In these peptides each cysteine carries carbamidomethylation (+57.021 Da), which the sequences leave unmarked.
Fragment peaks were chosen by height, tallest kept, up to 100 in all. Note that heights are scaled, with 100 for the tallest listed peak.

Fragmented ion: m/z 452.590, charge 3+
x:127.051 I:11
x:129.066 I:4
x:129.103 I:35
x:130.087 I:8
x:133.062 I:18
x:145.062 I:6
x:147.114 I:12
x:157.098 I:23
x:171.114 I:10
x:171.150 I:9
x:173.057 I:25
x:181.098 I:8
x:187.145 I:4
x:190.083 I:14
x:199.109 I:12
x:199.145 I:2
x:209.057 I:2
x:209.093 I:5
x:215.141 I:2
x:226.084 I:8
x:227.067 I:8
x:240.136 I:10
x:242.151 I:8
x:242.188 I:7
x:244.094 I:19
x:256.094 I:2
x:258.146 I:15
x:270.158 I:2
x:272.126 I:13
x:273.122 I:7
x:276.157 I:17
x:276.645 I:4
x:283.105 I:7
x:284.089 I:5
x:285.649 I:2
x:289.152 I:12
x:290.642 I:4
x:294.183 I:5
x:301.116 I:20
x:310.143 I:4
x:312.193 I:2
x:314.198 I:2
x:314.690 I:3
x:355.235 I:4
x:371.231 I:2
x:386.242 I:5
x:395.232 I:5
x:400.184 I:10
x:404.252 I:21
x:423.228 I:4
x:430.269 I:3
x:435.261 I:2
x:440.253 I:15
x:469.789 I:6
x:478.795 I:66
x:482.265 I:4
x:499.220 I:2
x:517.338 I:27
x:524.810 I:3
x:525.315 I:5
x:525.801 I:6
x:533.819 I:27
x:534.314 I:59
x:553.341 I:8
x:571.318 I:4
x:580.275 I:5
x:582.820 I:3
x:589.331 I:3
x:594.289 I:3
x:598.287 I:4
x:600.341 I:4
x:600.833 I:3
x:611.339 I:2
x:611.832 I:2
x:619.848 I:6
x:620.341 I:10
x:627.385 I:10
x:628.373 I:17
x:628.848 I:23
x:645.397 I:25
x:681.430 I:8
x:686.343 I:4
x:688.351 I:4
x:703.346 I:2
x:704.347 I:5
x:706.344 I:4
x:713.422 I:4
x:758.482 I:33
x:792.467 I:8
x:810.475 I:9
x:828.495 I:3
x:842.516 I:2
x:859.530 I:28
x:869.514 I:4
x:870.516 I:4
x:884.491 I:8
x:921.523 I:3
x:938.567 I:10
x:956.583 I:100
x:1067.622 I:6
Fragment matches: 129.103 a2; 130.087 y1-NH3; 145.062 GD-CO internal; 147.114 y1; 157.098 b2; 171.114 PT-CO internal; 173.057 GD internal; 181.098 PT-H2O internal; 187.145 TL-CO internal; 199.109 PT internal; 215.141 TL internal; 242.151 LQ internal; 242.188 LK internal; 244.094 DQ internal; 258.146 y2-H2O; 272.126 b3; 276.157 y2; 294.183 PTL-H2O internal; 301.116 GDQ internal; 312.193 PTL internal; 314.198 y5-H2O++; 314.690 y5-NH3++; 355.235 LQL internal; 371.231 y6-NH3++; 386.242 y3-H2O; 400.184 b4; 404.252 y3; 430.269 y7++; 440.253 QPTL internal; 469.789 y8-H2O++; 478.795 y8++; 517.338 y4; 533.819 y9-H2O++; 534.314 y9-NH3++; 553.341 PTLQL internal; 580.275 b6-H2O; 598.287 b6; 600.341 y10++; 619.848 y11-H2O++; 620.341 y11-NH3++; 627.385 y5-H2O; 628.373 y5-NH3; 628.848 y11++; 645.397 y5; 681.430 PTLQLK internal; 758.482 y6; 859.530 y7; 938.567 y8-H2O; 956.583 y8; 1067.622 y9-NH3
Candidate: VGDQPTLQLKEK - secure
PTMs: none
Elemental formula: C59H102N16O20
Protein match: Interleukin-36 alpha (IL36A, Q9UHA7)
Location: 79-90
Order not shown by the fragments: none

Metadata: The sample was taken from Homo sapiens. Proteins were subjected to digestion with trypsin. For these spectra the fragmentation method was HCD.